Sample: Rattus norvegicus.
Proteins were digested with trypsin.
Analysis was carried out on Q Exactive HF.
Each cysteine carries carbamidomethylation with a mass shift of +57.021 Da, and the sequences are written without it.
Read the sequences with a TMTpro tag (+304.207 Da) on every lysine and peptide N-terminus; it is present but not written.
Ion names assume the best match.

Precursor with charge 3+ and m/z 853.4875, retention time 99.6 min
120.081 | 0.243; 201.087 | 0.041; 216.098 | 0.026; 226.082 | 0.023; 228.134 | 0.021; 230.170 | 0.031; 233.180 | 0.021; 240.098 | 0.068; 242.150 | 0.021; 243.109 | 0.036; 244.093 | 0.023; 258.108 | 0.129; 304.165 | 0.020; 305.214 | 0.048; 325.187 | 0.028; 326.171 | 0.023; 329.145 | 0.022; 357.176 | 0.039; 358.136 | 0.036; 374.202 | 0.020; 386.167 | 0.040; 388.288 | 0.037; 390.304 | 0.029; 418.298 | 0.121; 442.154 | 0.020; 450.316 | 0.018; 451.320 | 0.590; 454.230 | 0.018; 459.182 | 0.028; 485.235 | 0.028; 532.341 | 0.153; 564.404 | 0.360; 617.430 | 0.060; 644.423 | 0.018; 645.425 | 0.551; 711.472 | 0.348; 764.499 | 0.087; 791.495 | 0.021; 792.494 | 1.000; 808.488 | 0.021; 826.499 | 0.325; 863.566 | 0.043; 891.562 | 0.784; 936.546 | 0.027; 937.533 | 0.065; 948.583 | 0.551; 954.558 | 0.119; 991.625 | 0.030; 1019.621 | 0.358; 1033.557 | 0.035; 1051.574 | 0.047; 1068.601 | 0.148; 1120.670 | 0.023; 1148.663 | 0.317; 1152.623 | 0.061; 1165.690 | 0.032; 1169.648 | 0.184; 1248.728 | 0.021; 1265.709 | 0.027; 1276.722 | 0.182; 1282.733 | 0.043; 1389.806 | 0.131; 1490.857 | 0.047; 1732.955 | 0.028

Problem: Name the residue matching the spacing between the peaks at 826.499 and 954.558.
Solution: A difference of 128.059 is observed; it matches glutamine (Q), residue mass 128.059.

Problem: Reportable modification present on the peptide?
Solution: Nope.

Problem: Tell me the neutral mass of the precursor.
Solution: 2557.441 Da, i.e. (m/z − 1.00728) × 3.

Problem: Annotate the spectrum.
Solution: imm. F = 120.081, int(AE) = 201.087, int(TN) = 216.098, int(NL) = 228.134, int(EQ-H2O) = 240.098, int(QL) = 242.150, int(NQ) = 243.109, int(QD) = 244.093, int(EQ) = 258.108, int(FVG) = 304.165, tag ion = 305.214, int(AEQ) = 329.145, int(VGAE) = 357.176, int(NQD) = 358.136, int(GAEQ) = 386.167, a1 = 390.304, b1 = 418.298, y1 = 451.320, int(TNQD) = 459.182, b2 = 532.341, y2 = 564.404, a3 = 617.430, b3 = 645.425, y3 = 711.472, a4 = 764.499, b4 = 792.494, y4-H2O = 808.488, y4 = 826.499, a5 = 863.566, b5 = 891.562, y5-H2O = 936.546, y5-NH3 = 937.533, b6 = 948.583, y5 = 954.558, a7 = 991.625, b7 = 1019.621, y6-NH3 = 1051.574, y6 = 1068.601, a8 = 1120.670, b8 = 1148.663, y7-NH3 = 1152.623, y7 = 1169.648, a9 = 1248.728, y8-NH3 = 1265.709, b9 = 1276.722, y8 = 1282.733, b10 = 1389.806, b11 = 1490.857, b13 = 1732.955

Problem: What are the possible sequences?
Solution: INLFVGAEQLTNQDFLK, 0.99

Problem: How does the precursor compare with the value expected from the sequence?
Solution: The mass error is +0.2 ppm, as the calculated m/z is 853.4873.